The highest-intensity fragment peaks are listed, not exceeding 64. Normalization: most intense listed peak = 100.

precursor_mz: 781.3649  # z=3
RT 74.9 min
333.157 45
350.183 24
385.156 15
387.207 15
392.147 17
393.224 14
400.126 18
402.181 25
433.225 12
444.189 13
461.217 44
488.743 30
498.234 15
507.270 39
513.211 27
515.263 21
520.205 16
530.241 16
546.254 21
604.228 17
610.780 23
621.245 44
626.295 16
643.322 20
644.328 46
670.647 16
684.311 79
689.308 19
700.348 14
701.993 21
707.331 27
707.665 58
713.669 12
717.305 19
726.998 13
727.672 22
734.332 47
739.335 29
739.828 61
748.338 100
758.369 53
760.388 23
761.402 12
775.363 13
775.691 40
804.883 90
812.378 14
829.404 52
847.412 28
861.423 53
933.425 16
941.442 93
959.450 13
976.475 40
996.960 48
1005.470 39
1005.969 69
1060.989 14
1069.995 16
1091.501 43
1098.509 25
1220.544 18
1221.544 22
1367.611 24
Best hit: FGQQC[Carbamidomethyl]LIQFEDFANHNAFR - near certain, 99%
Modified residues: carbamidomethylation on C5 | Molecular formula: C105H148N30O30S | Calculated mass: 2341.0698 Da | Precursor error: +1.3 ppm | Intensity explained: 78% | Bonds covered: 14 of 18 | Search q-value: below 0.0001 | Precursor neutral mass: 2341.073 Da | Order not shown by the fragments: F1-Q3, A17-R19
Marked peaks:
393.224: y3
507.270: y4
644.328: y5
758.369: y6
829.404: y7
976.475: y8
488.743: y8^2
1091.501: y9
546.254: y9^2
1220.544: y10
610.780: y10^2
1367.611: y11
684.311: y11^2
748.338: y12^2
804.883: y13^2
861.423: y14^2
941.442: y15^2
1005.470: y16^2
670.647: y16^3
333.157: b3
461.217: b4
621.245: b5
734.332: b6
847.412: b7
812.378: y7-17
959.450: y8-17
739.335: y12-18^2
739.828: y12-17^2
996.960: y16-17^2
1060.989: y17-17^2
444.189: b4-17
717.305: b6-17
775.363: precursor-18^3
775.691: precursor-17^3
387.207: int. C[Carbamidomethyl]LI
392.147: int. FED
402.181: int. QC[Carbamidomethyl]L
515.263: int. QC[Carbamidomethyl]LI
520.205: int. QFED
530.241: int. QQC[Carbamidomethyl]L
1005.969: y16^2+i
1221.544: y10+i

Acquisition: Sample: Adineta vaga. Experimental condition: material: whole animal soluble protein extract. Enzyme: trypsin. Measurements were performed with timsTOF Pro as the instrument.